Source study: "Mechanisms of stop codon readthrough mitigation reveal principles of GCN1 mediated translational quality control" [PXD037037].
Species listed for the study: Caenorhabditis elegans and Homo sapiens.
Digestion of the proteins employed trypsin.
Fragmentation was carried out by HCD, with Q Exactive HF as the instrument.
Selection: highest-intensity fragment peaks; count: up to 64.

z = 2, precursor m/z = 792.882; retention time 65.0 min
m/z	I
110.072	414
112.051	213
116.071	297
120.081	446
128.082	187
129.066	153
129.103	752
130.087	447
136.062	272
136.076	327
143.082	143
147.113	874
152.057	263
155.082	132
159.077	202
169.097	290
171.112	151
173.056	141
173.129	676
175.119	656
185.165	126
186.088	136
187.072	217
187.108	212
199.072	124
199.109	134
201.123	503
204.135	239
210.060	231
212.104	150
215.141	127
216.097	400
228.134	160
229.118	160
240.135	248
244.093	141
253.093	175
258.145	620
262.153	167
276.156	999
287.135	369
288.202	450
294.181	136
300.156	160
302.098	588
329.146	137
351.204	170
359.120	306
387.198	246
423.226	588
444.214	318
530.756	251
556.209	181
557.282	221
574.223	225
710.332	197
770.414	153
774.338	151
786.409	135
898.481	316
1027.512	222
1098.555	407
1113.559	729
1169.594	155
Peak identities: y1 at 147.113; y1-H2O at 129.103; y13 at 1113.559; b3 at 302.098; y2-NH3 at 201.123; y1-NH3 at 130.087; internal-GAS at 216.097; internal-AGAS at 287.135; b4 at 359.120; internal-PAA at 240.135; y13 2+ at 557.282; internal-EGL at 300.156; internal-GGP at 212.104; b2 at 173.056; internal-GEG at 244.093; y10 at 786.409
Putative peptide: N(deam)GEGLPTEGGPAAGASAK
Chance of being right: 75%